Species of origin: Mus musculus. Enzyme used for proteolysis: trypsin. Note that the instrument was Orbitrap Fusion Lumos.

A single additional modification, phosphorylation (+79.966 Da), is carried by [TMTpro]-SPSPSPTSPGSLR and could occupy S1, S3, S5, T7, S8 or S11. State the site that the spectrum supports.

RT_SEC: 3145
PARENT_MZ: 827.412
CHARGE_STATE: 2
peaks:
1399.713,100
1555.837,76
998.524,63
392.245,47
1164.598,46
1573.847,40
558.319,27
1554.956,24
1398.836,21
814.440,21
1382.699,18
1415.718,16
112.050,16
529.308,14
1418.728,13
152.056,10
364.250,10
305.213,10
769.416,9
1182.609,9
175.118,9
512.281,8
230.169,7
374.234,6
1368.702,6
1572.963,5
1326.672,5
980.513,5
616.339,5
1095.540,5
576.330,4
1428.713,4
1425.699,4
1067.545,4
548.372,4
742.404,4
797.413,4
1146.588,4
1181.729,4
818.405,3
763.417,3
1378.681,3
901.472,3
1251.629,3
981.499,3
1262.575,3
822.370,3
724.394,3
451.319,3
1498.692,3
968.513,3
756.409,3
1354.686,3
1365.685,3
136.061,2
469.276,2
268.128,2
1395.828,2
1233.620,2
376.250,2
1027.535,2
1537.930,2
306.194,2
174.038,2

The observation of b1 at 392.245 and y12 at 1262.575 is consistent with S3 and inconsistent with S1. y9 at 901.472 and y10 at 998.524: consistent with S3, not with S5. Looking at y8 at 814.440, y9 at 901.472 and y10 at 998.524, the match is with S3, not with T7. The modification is on S3: [TMTpro]-SPS[Phospho]PSPTSPGSLR.

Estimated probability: 0.99
Fragment ions:
m/z 998.524: y10
m/z 392.245: b1
m/z 1164.598: y12-H3PO4
m/z 558.319: b3-H3PO4
m/z 814.440: y8
m/z 529.308: y5
m/z 364.250: a1
m/z 305.213: cleaved tag
m/z 175.118: y1
m/z 512.281: y5-NH3
m/z 980.513: y10-H2O
m/z 616.339: y6
m/z 1067.545: y11-H3PO4
m/z 742.404: b5-H3PO4
m/z 797.413: y8-NH3
m/z 818.405: p-H2O++
m/z 901.472: y9
m/z 981.499: y10-NH3
m/z 1262.575: y12
m/z 822.370: b5-H2O
m/z 1027.535: b8-H3PO4